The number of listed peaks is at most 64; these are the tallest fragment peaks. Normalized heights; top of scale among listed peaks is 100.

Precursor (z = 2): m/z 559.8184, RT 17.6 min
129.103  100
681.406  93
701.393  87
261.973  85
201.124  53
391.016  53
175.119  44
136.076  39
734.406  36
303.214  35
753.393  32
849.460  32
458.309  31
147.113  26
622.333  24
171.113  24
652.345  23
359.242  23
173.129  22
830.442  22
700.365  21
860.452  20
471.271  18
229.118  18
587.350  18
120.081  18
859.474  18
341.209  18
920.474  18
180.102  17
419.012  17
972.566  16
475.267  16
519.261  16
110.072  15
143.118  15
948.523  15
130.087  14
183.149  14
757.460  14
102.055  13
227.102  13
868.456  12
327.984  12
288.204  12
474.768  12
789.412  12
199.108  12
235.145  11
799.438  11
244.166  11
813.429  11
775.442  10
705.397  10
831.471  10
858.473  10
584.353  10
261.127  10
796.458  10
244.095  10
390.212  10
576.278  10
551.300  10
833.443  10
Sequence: VAVNLFGDKR (confident, 99%)
PTMs: none; Formula: C50H83N15O14; Explained intensity: 22%; Backbone bonds with an ion: 7 of 9; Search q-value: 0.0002; Taxon: Vibrio cholerae; Order taken from the database: V1-A2, N4-L5
Fragment matches: y1 175.119 | y2 303.214 | y4 475.267 | y5 622.333 | y7 849.460 | y8 948.523 | y8^2+ 474.768 | b2 171.113 | b7 701.393 | a2 143.118 | Imm-F 120.081

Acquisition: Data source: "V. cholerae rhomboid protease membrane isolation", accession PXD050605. Material from Vibrio cholerae O1 biovar El Tor str. N16961 was analysed. The sample: strain: N16961; material: membrane fraction; fraction: gel band 10. Enzyme: trypsin. Measurements were performed with Orbitrap Fusion Lumos as the instrument.